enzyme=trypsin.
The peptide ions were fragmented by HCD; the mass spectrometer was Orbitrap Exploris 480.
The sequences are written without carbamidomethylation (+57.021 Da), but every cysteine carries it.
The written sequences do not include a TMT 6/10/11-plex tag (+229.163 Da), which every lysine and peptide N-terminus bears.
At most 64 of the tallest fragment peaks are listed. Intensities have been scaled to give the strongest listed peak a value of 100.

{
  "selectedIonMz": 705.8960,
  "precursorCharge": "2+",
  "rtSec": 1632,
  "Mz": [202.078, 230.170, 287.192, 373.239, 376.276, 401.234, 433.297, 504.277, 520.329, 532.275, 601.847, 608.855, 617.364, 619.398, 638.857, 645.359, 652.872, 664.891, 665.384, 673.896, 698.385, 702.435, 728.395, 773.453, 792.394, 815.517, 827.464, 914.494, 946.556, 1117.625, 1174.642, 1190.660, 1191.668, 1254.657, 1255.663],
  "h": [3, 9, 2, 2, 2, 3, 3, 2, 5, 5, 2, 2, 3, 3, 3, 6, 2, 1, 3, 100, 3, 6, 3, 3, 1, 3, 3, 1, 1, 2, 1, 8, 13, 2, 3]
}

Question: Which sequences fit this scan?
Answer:
* GNMLM(+15.99)VSGK	99%

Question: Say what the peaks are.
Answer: {"precursor-CH4SO++": 673.90, "intact tag": 230.17, "y5-CH4SO": 702.44, "b4": 645.36, "y3": 520.33, "b3": 532.28, "b5-CH4SO": 728.40, "a4": 617.36, "y4": 619.40, "b2": 401.23, "b6-CH4SO": 827.46, "y6-CH4SO": 815.52, "y2": 433.30, "y1": 376.28, "a3": 504.28, "a2": 373.24, "b1": 287.19, "b5": 792.39, "b7-CH4SO": 914.49, "y7-CH4SO": 946.56}

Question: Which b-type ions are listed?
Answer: b1, b2, b3, b4 and b5.